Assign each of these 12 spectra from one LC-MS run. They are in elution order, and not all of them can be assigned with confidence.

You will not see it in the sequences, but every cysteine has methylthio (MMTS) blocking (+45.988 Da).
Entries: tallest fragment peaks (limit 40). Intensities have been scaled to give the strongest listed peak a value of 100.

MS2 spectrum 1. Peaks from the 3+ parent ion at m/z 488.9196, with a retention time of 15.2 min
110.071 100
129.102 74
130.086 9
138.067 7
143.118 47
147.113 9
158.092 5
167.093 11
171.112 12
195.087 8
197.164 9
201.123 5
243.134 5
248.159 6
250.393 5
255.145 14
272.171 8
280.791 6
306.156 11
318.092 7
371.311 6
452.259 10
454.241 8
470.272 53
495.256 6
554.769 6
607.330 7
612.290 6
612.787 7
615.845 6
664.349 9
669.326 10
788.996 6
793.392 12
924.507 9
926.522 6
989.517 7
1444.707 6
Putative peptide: unassigned

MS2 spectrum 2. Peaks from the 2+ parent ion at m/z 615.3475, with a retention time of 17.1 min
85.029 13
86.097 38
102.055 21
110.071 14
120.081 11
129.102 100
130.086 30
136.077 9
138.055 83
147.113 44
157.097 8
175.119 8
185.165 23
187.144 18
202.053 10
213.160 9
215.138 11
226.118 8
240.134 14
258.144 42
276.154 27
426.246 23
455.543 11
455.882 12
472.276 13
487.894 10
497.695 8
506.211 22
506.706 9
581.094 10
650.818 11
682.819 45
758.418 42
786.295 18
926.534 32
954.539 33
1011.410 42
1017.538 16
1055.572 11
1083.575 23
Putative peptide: no reliable match

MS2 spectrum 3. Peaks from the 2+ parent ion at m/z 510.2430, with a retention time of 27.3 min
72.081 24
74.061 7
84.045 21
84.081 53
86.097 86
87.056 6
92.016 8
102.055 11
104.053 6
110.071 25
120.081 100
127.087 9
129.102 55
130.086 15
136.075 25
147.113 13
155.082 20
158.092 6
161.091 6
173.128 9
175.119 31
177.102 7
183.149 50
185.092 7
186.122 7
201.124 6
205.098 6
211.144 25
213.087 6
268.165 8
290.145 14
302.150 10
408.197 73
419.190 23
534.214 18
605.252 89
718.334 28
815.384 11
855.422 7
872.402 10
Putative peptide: none found

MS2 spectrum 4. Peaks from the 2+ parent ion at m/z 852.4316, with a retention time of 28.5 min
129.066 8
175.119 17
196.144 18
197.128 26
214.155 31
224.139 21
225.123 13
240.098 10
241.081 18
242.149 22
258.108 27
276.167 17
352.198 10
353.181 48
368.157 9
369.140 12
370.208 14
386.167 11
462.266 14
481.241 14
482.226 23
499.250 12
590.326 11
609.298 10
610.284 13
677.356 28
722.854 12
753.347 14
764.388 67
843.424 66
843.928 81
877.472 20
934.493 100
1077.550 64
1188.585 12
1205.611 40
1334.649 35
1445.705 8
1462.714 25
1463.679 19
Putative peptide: none found

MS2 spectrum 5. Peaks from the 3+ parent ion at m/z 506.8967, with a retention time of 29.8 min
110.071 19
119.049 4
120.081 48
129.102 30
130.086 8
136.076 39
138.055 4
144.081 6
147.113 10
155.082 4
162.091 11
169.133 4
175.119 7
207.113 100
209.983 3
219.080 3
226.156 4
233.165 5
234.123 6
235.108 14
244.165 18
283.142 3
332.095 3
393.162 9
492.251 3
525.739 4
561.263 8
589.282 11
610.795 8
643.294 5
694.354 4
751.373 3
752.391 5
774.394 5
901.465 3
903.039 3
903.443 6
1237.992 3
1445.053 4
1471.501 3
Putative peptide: no peptide assigned

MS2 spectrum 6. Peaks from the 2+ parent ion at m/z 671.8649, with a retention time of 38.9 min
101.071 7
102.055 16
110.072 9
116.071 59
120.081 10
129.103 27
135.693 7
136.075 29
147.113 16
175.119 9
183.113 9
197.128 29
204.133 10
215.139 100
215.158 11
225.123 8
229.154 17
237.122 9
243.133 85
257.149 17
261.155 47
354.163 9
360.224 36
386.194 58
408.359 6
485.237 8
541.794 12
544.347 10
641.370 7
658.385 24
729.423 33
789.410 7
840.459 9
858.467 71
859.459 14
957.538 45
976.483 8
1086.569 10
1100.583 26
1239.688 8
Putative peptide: unknown

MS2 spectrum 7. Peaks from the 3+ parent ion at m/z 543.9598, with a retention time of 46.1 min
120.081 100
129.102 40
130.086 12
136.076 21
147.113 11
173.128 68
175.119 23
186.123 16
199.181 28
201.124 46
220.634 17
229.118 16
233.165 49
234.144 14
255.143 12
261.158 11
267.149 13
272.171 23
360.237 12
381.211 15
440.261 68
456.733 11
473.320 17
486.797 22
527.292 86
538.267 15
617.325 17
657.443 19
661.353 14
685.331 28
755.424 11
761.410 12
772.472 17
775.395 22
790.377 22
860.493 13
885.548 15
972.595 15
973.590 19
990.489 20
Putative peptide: unidentified

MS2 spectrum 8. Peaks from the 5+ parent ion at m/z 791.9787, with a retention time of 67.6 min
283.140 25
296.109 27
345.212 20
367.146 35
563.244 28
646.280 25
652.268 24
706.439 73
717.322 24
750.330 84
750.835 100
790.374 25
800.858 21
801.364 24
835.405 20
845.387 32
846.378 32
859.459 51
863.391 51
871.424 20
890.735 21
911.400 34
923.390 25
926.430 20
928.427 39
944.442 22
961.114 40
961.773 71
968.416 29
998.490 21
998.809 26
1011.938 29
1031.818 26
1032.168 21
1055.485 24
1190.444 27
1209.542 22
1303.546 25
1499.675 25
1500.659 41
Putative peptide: unassigned

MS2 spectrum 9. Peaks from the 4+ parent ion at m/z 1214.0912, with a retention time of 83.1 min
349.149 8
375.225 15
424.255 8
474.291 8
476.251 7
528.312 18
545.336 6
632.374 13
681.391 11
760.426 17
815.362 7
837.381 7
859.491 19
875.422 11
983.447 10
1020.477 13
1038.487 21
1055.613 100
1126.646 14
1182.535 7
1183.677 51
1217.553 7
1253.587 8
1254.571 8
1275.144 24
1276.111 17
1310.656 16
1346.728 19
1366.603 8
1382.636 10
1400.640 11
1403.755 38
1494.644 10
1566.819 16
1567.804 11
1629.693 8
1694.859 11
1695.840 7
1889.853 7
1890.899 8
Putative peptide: unidentified

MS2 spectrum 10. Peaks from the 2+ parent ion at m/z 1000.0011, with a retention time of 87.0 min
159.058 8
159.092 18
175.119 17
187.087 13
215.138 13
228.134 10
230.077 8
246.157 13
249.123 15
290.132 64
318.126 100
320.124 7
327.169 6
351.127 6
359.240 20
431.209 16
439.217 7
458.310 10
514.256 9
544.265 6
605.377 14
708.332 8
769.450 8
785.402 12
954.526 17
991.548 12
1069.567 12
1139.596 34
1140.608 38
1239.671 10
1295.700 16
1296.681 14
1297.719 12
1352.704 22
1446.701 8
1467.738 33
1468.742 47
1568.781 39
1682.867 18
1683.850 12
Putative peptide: no confident match

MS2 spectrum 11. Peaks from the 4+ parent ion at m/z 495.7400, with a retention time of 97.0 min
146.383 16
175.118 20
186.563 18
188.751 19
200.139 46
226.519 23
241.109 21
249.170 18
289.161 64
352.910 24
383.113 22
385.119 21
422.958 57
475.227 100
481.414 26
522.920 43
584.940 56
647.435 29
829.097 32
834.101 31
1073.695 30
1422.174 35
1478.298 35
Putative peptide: none found

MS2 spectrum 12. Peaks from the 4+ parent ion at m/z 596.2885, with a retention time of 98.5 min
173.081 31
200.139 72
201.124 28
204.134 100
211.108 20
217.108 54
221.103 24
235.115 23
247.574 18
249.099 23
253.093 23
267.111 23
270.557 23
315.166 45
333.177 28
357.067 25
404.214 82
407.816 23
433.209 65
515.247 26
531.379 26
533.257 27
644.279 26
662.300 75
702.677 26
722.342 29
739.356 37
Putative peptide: no confident match
Several fragments fit a peptide of similar m/z: NLEHDIDNIREQLEEEAEGK, 4+, precursor 596.04. Ions: y2 204.134, y3 333.177, y4 404.214, y5 533.257, y6 662.300, b6 722.342

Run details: Sampled organism(s): Diaphorina citri. Protein cleavage by trypsin. Acquisition was done on Q Exactive.